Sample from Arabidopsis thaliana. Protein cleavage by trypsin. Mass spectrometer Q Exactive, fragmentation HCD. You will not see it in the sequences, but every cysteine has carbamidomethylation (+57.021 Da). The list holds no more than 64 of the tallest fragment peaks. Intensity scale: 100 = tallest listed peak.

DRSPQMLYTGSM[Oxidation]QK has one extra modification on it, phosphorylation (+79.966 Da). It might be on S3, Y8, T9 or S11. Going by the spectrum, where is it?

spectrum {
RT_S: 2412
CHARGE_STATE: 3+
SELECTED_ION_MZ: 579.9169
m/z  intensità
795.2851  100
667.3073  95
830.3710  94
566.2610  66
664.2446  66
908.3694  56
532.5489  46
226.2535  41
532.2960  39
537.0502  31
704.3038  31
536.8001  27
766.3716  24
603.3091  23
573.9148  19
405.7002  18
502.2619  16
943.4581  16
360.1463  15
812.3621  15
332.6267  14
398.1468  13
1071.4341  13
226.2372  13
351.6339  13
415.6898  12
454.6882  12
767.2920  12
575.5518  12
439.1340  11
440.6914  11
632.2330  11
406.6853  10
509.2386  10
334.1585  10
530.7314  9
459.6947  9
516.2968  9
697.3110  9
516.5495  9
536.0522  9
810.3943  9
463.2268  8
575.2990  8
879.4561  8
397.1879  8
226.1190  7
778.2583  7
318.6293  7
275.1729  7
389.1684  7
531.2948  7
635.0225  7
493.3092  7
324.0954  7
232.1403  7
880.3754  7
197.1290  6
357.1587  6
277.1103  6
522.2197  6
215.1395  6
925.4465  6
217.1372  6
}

Fits S3, not Y8: b5 at 664.2446, b6 at 795.2851 and y7 at 830.3710. y6 at 667.3073, b6 at 795.2851 and y7 at 830.3710: consistent with S3, not with T9. Fits S3, not S11: y6 at 667.3073, b6 at 795.2851 and y7 at 830.3710. It is on S3, making the peptide DRS[Phospho]PQMLYTGSM[Oxidation]QK.

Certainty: very high, 99%
Ions assigned:
ion	m/z
int PQ	226.1190
y2	275.1729
b5++	332.6267
y6++	334.1585
int PQM	357.1587
b6++	398.1468
b7-H3PO4++	405.7002
y7-H2O++	406.6853
y7++	415.6898
b3	439.1340
b7++	454.6882
y8-H2O++	463.2268
y5-CH4SO	502.2619
y4	509.2386
y5	566.2610
precursor-H2O+++	573.9148
y6-CH4SO	603.3091
b5	664.2446
y6	667.3073
b6-H3PO4	697.3110
y7-CH4SO	766.3716
a6	767.2920
b6-NH3	778.2583
b6	795.2851
b7-H3PO4	810.3943
y7-H2O	812.3621
y7	830.3710
y8-CH4SO	879.4561
a7	880.3754
b7	908.3694
y8-H2O	925.4465
y8	943.4581
b8	1071.4341